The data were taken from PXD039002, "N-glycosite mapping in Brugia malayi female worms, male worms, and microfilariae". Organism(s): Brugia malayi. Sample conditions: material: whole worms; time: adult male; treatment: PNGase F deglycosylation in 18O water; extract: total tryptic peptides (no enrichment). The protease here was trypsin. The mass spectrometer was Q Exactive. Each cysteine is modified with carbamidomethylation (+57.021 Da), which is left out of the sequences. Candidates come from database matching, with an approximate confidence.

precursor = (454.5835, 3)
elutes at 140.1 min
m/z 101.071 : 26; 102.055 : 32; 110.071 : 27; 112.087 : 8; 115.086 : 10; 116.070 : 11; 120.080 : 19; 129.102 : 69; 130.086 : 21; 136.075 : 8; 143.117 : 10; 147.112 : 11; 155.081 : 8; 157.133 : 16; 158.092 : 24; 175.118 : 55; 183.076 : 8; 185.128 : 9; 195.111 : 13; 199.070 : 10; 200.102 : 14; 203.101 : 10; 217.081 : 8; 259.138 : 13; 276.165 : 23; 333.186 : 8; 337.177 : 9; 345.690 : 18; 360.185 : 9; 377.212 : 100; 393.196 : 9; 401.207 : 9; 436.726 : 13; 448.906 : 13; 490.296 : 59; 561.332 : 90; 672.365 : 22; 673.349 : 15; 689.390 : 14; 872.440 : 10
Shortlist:
- KKESEAQAITTR 99%
Elemental formula: C56H100N18O21
Calculated monoisotopic mass: 1360.7310 Da
Precursor mass error: -1.7 ppm
Explained intensity: 79%
Cleavages seen: 7 of 11
Stretches of unproven order: E3-A6
Matched peaks:
immonium Q 101.07
immonium E 102.06
immonium R-NH3 112.09
b2^2+ 129.10
AI-CO internal 157.13
y1-NH3 158.09
y1 175.12
AI internal 185.13
ES-H2O internal 199.07
AQ internal 200.10
TT internal 203.10
ES internal 217.08
y2-NH3 259.14
y2 276.17
b6^2+ 337.18
y3-NH3 360.19
y3 377.21
b7^2+ 401.21
b8^2+ 436.73
precursor-NH3^3+ 448.91
y4 490.30
y5 561.33
y6-NH3 672.37
b6 673.35
y6 689.39
b8 872.44